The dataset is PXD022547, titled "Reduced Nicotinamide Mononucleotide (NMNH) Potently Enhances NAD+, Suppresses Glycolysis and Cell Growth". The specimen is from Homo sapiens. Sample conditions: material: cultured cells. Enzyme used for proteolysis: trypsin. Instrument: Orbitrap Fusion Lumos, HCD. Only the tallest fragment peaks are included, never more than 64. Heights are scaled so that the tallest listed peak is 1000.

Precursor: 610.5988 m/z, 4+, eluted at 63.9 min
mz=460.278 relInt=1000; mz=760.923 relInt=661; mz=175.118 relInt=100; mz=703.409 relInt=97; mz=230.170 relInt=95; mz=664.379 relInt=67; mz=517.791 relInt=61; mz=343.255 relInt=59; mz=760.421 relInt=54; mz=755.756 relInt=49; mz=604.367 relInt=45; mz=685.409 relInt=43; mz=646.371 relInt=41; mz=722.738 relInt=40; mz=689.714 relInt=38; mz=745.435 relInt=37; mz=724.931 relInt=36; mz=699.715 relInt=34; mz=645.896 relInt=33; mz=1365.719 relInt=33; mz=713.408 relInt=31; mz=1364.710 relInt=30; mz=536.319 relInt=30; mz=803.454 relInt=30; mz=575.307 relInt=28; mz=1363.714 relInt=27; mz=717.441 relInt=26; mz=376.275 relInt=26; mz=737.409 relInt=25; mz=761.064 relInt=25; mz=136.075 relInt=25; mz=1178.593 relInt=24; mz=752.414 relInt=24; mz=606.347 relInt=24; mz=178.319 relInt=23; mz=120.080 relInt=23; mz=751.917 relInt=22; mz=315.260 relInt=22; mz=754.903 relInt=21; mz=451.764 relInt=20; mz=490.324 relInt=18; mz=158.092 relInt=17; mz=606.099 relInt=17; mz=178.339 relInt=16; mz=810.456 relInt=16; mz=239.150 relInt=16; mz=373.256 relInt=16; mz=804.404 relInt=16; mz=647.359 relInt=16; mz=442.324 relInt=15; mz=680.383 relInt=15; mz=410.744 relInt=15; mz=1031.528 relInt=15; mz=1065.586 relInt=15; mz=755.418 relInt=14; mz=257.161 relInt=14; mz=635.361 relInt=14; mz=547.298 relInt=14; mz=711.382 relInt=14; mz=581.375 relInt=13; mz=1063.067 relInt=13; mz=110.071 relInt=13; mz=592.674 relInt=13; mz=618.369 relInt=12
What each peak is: y1 +R (175.118) | y3 +VV (373.256) | y4 +Y (536.319) | y5 +Q (664.379) | y6²⁺ +R (410.744) | y7²⁺ +V (460.278) | y8²⁺ +D (517.791) | y9²⁺ +D (575.307) | y15³⁺ (699.715) | b1 +(tmt)-L (343.255) | b2 +F (490.324) | b3 +N (604.367) | b6²⁺ +LSK(tmt) (581.375) | b7²⁺ +E (645.896) | b8²⁺ +D (703.409) | b9²⁺ +D (760.923) | b10²⁺ +V (810.456) | b11³⁺ +R (592.674) | b12³⁺ +Q (635.361) | b13³⁺ +Y (689.714) | b14³⁺ +V (722.738) | b15³⁺ +V (755.756) | y1-NH3 (158.092) | y2-NH3 (257.161) | y6-NH3 (803.454) | y7-NH3²⁺ (451.764) | b9-H2O²⁺ (751.917) | b9-NH3²⁺ (752.414) | a1 (315.260) | parent-H2O⁴⁺ (606.099) | parent-NH3⁴⁺ (606.347) | VRQY internal (547.298) | imm(F) (120.080) | imm(Y) (136.075) | cleaved tag (230.170)
Sequence: (tmt)-LFNLSK(tmt)EDDVRQYVVR
Probability: 99%
Could also be: -
Molecular formula: C104[13C]8H181N27[15N]2O31; Monoisotopic mass: 2438.3687 Da; Species: Homo sapiens; Measured neutral mass: 2438.366 Da; Stretches of unproven order: L4-K6